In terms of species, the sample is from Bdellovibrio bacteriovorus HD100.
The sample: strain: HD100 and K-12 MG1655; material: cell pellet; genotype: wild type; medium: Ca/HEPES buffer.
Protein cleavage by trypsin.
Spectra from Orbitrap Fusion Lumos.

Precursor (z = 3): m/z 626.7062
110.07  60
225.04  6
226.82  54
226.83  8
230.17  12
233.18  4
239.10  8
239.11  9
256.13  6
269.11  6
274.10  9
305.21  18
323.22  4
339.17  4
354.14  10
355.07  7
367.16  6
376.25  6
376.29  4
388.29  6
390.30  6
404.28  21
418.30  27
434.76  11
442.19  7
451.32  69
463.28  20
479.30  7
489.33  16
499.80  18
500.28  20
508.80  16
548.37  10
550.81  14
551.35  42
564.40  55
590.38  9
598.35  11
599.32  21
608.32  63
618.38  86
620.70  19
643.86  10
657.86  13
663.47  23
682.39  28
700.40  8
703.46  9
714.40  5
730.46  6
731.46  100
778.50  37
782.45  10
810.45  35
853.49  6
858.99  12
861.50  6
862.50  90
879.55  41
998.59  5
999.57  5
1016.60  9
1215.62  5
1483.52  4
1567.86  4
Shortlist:
1. [+304.2071]-IAEIMHTDVLK[+304.2071], near certain, 99%
PTMs: a TMTpro tag on the N-terminus and a TMTpro tag on K11; Chemical formula: C72[13C]14H146N16[15N]4O23S; Calculated monoisotopic mass: 1877.0942 Da; Error: +1.4 ppm; Explained intensity: 68%; Bond coverage: 10 of 10; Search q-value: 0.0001; Protein match: Magnesium transporter MgtE (mgtE, Q6MK67); Position in protein: 184-194; Species: Bdellovibrio bacteriovorus; Neutral mass: 1877.097 Da; Order taken from the database: none
Peak annotations: b(4) at 731.46, b(5) at 862.50, b(3) at 618.38, y(1) at 451.32, b(8)++ at 608.32, immonium H at 110.07, y(2) at 564.40, y(5) at 879.55, y(4) at 778.50, b(1) at 418.30, y(3) at 663.47, b(8)-H2O++ at 599.32, b(6)++ at 500.28, p-H2O+++ at 620.70, cleaved tag at 305.21, y(6)-H2O++ at 499.80, y(6)++ at 508.80, b(2) at 489.33, b(7)++ at 550.81, b(9)++ at 657.86, internal HTD at 354.14, a(3) at 590.38, a(4) at 703.46, internal HT at 239.11, y(6) at 1016.60, internal MH at 269.11, a(1) at 390.30, b(10)++ at 714.40, b(6) at 999.57, y(6)-H2O at 998.59